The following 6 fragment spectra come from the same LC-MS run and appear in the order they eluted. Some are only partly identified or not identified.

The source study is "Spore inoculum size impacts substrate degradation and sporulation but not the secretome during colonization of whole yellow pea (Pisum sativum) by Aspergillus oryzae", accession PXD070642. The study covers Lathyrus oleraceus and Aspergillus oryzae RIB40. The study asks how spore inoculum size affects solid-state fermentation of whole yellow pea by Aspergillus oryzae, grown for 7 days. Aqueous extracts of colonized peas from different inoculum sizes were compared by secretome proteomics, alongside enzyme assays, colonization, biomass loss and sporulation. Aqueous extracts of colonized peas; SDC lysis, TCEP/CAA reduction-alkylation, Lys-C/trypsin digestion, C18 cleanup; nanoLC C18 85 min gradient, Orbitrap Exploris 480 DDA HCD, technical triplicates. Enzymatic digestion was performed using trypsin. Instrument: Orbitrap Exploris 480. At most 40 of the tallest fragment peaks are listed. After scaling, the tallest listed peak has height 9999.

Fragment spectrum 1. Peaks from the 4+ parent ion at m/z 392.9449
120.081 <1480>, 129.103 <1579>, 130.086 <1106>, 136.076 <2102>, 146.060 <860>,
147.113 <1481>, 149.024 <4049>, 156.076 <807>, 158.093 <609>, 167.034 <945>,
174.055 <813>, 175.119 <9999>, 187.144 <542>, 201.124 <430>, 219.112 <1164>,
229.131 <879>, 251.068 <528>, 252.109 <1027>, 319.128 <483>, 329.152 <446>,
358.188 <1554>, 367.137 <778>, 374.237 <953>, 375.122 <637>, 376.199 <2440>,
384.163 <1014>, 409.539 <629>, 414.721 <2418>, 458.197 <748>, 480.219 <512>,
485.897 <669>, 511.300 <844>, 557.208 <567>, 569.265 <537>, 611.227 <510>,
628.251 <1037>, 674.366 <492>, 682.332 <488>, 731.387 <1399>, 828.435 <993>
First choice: LDNHW[Trp->Kynurenin]APGYHNIK, probability 85% or another sequence or form, probability 15%
Formula: C71H101N21O20
Ions assigned:
* 147.113 = y1
* 374.237 = y3
* 511.300 = y4
* 674.366 = y5
* 731.387 = y6
* 828.435 = y7
* 414.721 = y7^2
* 409.539 = y10^3
* 485.897 = y12^3
* 480.219 = b4
* 129.103 = y1-H2O
* 130.086 = y1-NH3
* 201.124 = a2
* 367.137 = int. DNH
* 557.208 = int. DNHW[Trp->Kynurenin]
* 682.332 = int. PGYHNI
* 136.076 = immonium Y

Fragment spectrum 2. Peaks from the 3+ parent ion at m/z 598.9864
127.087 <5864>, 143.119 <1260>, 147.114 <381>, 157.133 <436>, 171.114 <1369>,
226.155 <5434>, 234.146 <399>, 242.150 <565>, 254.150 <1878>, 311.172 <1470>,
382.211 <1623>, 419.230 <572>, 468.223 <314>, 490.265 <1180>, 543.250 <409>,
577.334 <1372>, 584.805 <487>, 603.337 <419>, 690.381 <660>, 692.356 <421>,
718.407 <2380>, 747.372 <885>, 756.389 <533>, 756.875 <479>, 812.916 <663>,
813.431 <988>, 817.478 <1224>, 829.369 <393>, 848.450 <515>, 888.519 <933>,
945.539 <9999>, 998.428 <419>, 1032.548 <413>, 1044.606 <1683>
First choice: VAIQDVHN[Deamidated]GAVSLAANSK, probability 80% or another sequence or form, probability 20%
Ions assigned:
* 147.114 = y1
* 234.146 = y2
* 419.230 = y4
* 490.265 = y5
* 603.337 = y6
* 690.381 = y7
* 1032.548 = y11
* 692.356 = y14^2
* 756.389 = y15^2
* 812.916 = y16^2
* 848.450 = y17^2
* 171.114 = b2
* 382.211 = b7^2
* 747.372 = y15-H2O^2
* 143.119 = a2

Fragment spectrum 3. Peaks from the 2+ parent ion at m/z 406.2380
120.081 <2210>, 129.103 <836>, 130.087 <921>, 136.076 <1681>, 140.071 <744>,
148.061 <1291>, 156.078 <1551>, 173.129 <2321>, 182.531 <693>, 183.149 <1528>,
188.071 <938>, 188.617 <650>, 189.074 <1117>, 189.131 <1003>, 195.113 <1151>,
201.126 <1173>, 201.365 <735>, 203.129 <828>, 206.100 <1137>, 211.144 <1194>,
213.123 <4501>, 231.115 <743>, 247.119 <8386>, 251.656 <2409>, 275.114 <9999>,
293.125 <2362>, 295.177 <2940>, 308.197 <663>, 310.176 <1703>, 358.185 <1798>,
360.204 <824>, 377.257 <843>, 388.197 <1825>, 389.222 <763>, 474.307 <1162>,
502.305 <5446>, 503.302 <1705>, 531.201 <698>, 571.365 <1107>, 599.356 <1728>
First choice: unknown

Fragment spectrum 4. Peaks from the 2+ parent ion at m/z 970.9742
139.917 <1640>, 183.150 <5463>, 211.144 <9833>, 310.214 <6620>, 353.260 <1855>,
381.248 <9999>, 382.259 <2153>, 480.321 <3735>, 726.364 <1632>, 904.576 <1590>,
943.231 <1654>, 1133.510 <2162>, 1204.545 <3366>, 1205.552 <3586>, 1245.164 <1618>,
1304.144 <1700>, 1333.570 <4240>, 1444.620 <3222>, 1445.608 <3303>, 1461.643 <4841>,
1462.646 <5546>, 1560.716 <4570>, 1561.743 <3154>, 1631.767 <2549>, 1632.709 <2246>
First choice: PIVAVQEADENDVEDAVK, probability 90%
Formula: C82H133N21O33
Ions assigned:
* 1133.510 = y10
* 1204.545 = y11
* 1333.570 = y12
* 1461.643 = y13
* 1560.716 = y14
* 1631.767 = y15
* 211.144 = b2
* 310.214 = b3
* 381.248 = b4
* 480.321 = b5
* 1444.620 = y13-NH3
* 183.150 = a2
* 1205.552 = y11 iso1
* 1462.646 = y13 iso1

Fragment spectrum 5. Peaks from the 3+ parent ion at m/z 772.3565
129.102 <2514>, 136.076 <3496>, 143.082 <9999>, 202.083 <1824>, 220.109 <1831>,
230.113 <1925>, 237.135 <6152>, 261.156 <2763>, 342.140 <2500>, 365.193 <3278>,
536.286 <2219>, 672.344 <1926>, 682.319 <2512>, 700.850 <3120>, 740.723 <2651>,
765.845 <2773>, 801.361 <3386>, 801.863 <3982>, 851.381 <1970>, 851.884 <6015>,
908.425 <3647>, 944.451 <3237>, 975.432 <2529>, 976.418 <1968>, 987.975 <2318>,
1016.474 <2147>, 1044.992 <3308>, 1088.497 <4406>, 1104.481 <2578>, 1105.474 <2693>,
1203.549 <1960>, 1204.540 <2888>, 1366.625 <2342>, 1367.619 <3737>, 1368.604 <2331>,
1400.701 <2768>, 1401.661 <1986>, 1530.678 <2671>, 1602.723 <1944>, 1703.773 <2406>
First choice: AASGGSALTAYYVEHDADFQNK, probability 60% or another sequence or form, probability 40%
Ions assigned:
* 261.156 = y2
* 536.286 = y4
* 143.082 = b2
* 230.113 = b3
* 129.102 = y1-H2O
* 136.076 = immonium Y

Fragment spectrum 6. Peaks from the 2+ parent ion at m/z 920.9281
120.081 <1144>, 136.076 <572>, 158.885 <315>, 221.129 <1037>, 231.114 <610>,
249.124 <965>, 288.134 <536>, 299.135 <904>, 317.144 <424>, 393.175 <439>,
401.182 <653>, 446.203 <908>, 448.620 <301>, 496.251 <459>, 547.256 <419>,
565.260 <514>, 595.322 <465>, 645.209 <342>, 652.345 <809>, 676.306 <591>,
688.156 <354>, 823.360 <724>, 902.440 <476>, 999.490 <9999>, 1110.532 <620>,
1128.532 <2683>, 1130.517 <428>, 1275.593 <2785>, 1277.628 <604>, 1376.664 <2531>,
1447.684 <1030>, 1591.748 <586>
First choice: FTGSATFEPSYGVGTYR via the M+1 peak, probability 99%
Formula: C84H118N20O27
Ions assigned:
* 496.251 = y4
* 595.322 = y5
* 652.345 = y6
* 902.440 = y8
* 999.490 = y9
* 1128.532 = y10
* 1275.593 = y11
* 1376.664 = y12
* 1447.684 = y13
* 1591.748 = y15
* 249.124 = b2
* 393.175 = b4
* 565.260 = b6
* 1110.532 = y10-H2O
* 231.114 = b2-H2O
* 288.134 = b3-H2O
* 446.203 = b5-H2O
* 547.256 = b6-H2O
* 823.360 = b8-H2O
* 221.129 = a2
* 317.144 = int. TGSA
* 120.081 = immonium F
* 136.076 = immonium Y